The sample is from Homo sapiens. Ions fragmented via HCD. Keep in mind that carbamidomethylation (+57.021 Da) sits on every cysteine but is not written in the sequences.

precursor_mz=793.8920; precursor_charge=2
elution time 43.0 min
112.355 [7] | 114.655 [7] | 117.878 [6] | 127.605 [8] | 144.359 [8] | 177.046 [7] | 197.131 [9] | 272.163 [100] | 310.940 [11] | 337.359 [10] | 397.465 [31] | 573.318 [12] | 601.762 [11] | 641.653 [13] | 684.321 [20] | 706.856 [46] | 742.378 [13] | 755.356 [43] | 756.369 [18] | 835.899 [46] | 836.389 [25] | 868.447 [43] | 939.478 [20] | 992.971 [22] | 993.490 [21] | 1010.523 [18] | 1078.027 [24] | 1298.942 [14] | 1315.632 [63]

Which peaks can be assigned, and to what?
272.16	y3 +PVG
684.32	y7
755.36	y8 +A
868.45	y9 +L
939.48	y10 +A
1010.52	y11 +A
706.86	y15++
1315.63	b14
756.37	b16++ +PV
197.13	int. PV

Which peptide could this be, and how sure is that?
SSPFSAAALAGHM(+15.99)APVG
Assignment confidence: 99%

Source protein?
Endothelial transcription factor GATA-2 (GATA2, P23769), residues 425 to 441.

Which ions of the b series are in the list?
b14 and b16.